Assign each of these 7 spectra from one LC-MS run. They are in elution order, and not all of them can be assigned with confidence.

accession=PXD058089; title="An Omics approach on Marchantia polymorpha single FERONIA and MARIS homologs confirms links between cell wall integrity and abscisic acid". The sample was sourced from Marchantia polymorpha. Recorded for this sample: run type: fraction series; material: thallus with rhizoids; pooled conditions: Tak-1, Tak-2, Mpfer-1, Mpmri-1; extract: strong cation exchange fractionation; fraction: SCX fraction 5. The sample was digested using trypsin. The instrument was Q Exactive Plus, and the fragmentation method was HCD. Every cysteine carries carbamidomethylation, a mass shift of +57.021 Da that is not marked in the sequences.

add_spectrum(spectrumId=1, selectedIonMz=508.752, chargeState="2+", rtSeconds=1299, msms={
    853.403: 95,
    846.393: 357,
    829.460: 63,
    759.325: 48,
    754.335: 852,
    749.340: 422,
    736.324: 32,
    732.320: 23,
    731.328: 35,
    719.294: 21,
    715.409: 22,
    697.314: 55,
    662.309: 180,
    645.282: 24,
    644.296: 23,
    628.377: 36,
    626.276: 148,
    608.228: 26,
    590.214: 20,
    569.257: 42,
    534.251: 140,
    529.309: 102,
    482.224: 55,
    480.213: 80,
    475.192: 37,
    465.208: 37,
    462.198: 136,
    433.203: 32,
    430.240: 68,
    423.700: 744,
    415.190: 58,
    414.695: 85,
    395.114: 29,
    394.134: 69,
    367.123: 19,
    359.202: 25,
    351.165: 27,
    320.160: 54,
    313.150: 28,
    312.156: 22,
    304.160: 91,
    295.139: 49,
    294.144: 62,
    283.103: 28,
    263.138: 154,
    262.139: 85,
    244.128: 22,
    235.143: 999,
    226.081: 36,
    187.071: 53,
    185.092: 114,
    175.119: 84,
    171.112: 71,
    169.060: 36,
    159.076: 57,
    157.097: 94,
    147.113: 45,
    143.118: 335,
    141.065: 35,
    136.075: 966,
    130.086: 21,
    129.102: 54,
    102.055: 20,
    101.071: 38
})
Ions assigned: 101.07 = immonium Q, 102.06 = immonium E, 143.12 = a2, 171.11 = b2, 175.12 = y1, 295.14 = internal PSQ-H2O, 304.16 = y2, 313.15 = internal PSQ, 414.70 = y7-H2O^2+, 415.19 = y3-H2O, 423.70 = y7^2+, 433.20 = y3, 534.25 = y4, 644.30 = y5-H2O, 645.28 = y5-NH3, 662.31 = y5, 731.33 = y6-H2O, 732.32 = y6-NH3, 749.34 = y6, 846.39 = y7
Matches:
1) GLPSQTEER (very strong)
Backbone bonds with an ion: 7 of 8
Apparently also in the isolation window: YVGAGSGYDK, 2+, precursor 508.74. Ions: 147.11 = y1, 262.14 = y2, 263.14 = b2, 320.16 = b3, 482.22 = y4, 569.26 = y5, 626.28 = y6, 697.31 = y7, 754.34 = y8, 853.40 = y9

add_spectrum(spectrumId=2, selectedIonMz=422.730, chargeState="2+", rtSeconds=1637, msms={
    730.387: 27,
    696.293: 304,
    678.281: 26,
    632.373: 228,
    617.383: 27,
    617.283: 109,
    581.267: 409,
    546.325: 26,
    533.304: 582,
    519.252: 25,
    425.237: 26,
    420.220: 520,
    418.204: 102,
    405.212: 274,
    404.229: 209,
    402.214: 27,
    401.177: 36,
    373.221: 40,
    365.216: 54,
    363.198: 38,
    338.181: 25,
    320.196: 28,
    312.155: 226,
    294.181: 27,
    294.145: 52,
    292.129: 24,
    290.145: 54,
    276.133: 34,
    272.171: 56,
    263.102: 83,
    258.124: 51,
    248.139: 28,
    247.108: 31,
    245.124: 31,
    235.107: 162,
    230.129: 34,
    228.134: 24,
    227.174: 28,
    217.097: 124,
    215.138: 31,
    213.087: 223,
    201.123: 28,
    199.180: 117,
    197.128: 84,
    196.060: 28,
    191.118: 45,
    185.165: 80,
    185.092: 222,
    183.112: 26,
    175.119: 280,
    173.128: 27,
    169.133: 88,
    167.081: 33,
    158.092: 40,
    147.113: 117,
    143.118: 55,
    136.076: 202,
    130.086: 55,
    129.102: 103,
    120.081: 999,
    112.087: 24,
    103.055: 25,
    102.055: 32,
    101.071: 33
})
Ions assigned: no ion series assigned
Matches: not identified

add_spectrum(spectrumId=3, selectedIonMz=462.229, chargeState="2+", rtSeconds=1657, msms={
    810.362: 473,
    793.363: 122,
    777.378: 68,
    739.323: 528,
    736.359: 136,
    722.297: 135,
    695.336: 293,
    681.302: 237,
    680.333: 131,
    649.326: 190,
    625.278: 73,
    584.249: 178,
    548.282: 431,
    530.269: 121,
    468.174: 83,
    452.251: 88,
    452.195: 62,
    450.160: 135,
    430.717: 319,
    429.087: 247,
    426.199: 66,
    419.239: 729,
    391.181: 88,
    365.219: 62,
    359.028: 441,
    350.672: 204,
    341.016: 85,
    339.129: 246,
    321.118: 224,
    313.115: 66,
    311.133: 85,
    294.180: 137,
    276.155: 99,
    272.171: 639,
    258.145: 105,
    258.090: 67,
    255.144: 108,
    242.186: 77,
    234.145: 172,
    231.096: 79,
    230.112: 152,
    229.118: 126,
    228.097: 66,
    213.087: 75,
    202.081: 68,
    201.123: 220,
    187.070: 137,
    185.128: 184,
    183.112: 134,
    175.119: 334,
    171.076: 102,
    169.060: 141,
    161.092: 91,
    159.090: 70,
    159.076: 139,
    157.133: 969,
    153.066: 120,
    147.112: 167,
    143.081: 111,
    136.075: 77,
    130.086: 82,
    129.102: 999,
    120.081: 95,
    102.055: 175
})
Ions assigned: 102.06 = immonium E, 120.08 = immonium F, 129.10 = y1-H2O, 130.09 = y1-NH3, 147.11 = y1, 201.12 = a2, 229.12 = b2, 294.18 = y2, 365.22 = y3, 452.25 = y4, 695.34 = y6, 810.36 = y7
Matches:
1) LDNESAFK (strong)
2) AINSFDEK (very weak)
Backbone bonds with an ion: 6 of 7 | Protein match: Uncharacterized protein (Mp_1g06120, A0AAF6AM18) | Organism: Marchantia polymorpha

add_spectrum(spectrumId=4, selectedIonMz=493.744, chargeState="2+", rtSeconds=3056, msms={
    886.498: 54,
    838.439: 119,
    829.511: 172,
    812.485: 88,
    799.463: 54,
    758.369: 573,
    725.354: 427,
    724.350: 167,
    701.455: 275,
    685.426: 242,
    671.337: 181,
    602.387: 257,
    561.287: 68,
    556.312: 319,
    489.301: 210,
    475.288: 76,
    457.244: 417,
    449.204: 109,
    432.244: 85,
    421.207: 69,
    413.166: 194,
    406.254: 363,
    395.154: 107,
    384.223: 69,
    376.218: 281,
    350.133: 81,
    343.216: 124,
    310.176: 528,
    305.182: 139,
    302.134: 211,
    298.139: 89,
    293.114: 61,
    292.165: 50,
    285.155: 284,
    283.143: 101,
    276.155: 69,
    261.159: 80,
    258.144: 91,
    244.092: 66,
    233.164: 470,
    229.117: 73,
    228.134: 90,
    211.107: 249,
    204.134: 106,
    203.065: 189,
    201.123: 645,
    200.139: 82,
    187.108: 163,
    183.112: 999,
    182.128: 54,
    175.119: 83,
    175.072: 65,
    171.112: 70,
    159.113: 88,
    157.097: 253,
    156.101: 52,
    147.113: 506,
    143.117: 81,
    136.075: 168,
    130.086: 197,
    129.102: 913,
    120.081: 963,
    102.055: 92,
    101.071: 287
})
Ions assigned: 102.06 = a1, 120.08 = immonium F, 129.10 = y1-H2O, 130.09 = y1-NH3, 136.08 = immonium Y, 147.11 = y1, 201.12 = a2, 211.11 = b2-H2O, 229.12 = b2, 292.17 = y2-H2O, 298.14 = b3-H2O, 302.13 = internal VSD, 310.18 = y2, 413.17 = b4-H2O, 449.20 = internal SDVF, 457.24 = y3, 556.31 = y4, 671.34 = y5, 758.37 = y6
Matches:
1) EVSDVFYK (very strong)
Backbone bonds with an ion: 6 of 7 | Protein match: Sulfate ABC transporter substrate-binding protein (Mp_4g19280, A0AAF6BBJ3) | Organism: Marchantia polymorpha
Apparently also in the isolation window: GVQVIIATGK, 2+, precursor 493.31. Ions: 157.10 = b2, 204.13 = y2, 285.16 = b3, 305.18 = y3, 376.22 = y4, 384.22 = b4, 489.30 = y5, 602.39 = y6, 701.46 = y7, 829.51 = y8

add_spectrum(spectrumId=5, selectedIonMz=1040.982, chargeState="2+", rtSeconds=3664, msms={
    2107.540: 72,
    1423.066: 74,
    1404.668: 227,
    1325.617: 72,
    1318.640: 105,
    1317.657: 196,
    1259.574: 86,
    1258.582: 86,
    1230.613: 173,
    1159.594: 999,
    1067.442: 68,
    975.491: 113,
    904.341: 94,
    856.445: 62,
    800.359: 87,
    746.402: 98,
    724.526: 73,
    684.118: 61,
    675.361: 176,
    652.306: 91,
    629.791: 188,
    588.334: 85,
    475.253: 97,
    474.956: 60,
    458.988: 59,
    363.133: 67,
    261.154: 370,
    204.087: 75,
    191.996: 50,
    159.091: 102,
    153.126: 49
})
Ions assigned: 159.09 = immonium W, 261.15 = y3, 363.13 = internal M[Oxidation]QS, 475.25 = y5, 588.33 = y6, 675.36 = y7, 746.40 = y8, 856.45 = y9-H2O, 1159.59 = y12, 1230.61 = y13, 1317.66 = y14
Matches:
1) ASWGM[Oxidation]QSSAPSTQASLDVGGK (strong)
Backbone bonds with an ion: 8 of 20

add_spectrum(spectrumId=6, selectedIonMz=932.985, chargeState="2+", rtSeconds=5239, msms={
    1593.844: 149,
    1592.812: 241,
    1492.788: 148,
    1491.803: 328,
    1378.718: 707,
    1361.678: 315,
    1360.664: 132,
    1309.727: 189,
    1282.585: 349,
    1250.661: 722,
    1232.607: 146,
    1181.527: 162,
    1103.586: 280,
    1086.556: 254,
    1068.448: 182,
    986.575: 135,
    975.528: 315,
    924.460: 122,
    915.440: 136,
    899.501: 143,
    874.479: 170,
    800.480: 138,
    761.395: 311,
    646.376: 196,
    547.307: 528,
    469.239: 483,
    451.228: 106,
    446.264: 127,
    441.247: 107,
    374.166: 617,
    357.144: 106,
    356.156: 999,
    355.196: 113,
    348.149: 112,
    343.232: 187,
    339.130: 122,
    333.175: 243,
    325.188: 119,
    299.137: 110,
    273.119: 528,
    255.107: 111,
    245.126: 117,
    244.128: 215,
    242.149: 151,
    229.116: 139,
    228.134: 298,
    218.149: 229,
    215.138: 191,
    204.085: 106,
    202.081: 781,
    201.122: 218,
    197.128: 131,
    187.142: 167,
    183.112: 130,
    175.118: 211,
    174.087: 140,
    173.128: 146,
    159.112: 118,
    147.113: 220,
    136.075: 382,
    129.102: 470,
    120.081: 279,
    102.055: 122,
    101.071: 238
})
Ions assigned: no ion series assigned
Matches: not identified

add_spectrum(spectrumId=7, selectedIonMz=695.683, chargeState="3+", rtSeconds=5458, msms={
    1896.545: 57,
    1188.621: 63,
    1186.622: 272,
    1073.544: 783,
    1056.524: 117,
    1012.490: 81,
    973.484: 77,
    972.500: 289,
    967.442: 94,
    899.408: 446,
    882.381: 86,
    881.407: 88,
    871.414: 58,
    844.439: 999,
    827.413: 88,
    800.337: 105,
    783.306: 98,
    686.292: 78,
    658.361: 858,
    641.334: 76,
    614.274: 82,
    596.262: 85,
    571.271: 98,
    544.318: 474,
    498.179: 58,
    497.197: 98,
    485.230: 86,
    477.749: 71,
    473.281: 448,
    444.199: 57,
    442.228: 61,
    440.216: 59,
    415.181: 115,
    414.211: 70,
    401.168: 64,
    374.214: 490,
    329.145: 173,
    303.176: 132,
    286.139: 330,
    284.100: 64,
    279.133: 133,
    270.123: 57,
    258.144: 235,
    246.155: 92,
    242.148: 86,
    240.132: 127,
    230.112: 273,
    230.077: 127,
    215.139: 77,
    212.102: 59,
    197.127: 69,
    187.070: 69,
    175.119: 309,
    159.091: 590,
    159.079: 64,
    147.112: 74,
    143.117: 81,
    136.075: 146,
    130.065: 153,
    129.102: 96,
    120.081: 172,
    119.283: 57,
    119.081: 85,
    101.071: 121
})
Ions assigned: no ion series assigned
Matches: not identified